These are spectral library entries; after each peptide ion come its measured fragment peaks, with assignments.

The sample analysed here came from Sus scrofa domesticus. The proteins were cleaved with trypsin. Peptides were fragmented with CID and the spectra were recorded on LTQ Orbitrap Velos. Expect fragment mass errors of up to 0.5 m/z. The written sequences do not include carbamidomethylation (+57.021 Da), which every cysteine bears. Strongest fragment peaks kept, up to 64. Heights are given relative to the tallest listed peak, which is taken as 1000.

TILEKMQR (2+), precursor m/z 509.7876
(175.1,29) <y1>
(187.1,480) <a2>
(188.1,36)
(215.1,371) <b2>
(216.0,27)
(268.4,29)
(283.4,45)
(303.3,69) <y2>
(328.2,168) <b3>
(375.6,25)
(378.3,26)
(381.5,38)
(389.7,30)
(399.5,71)
(402.9,786) <y6^2+>
(405.4,25)
(409.1,26)
(416.5,32)
(429.4,32)
(431.2,34)
(434.3,40) <y3>
(436.1,27)
(438.3,55)
(451.0,36)
(452.9,42)
(453.7,25)
(459.1,74)
(459.8,29)
(464.3,30)
(465.7,57)
(471.0,25)
(473.0,31)
(474.4,39)
(477.4,35)
(478.7,37)
(481.3,43)
(482.4,46)
(483.4,28)
(485.4,27)
(539.3,25)
(546.5,54)
(565.5,26)
(583.8,37)
(586.0,30)
(592.4,25)
(598.4,39)
(600.2,38)
(603.5,65)
(617.3,28)
(618.5,24)
(620.4,289)
(621.5,76)
(624.6,26)
(643.3,37)
(674.4,27) <y5-NH3>
(691.4,498) <y5>
(692.5,191) <y5 iso1>
(697.3,33)
(698.6,25)
(736.6,36)
(738.8,30)
(787.6,43)
(804.5,1000) <y6>
(805.5,358) <y6 iso1>
Est. probability: 98%

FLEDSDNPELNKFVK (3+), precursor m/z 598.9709
(233.2,106) <a2>
(261.2,29) <b2>
(262.2,16)
(411.4,12)
(451.4,11)
(453.3,21)
(468.4,12)
(481.7,14)
(487.9,18)
(491.0,22)
(495.2,12)
(498.9,11)
(503.3,20) <y4-H2O>
(508.6,26)
(518.3,16)
(523.5,16)
(524.3,18)
(528.3,13)
(530.1,13)
(535.2,26)
(537.1,17)
(544.9,65) <y9^2+>
(546.2,15)
(553.6,14)
(555.3,20)
(558.2,15)
(560.7,13)
(562.4,25)
(563.4,26)
(567.2,34)
(567.9,36)
(571.6,15)
(572.2,20)
(573.5,17)
(637.4,14)
(643.9,15)
(645.7,76)
(657.0,16)
(669.9,17)
(682.7,18)
(694.2,11)
(703.5,155) <y12^2+>
(722.4,12)
(727.2,14)
(729.2,16)
(736.5,13)
(741.5,15)
(748.3,26) <y6>
(749.8,27)
(759.1,144) <y13-H2O^2+>
(768.1,1000) <y13^2+>
(769.0,87)
(769.9,17)
(773.1,11)
(784.8,17)
(798.6,25)
(801.2,11)
(802.4,12)
(804.5,15)
(824.5,64) <y14^2+>
(825.2,31)
(870.4,14)
(876.4,14)
(911.7,13)
Est. probability: 99%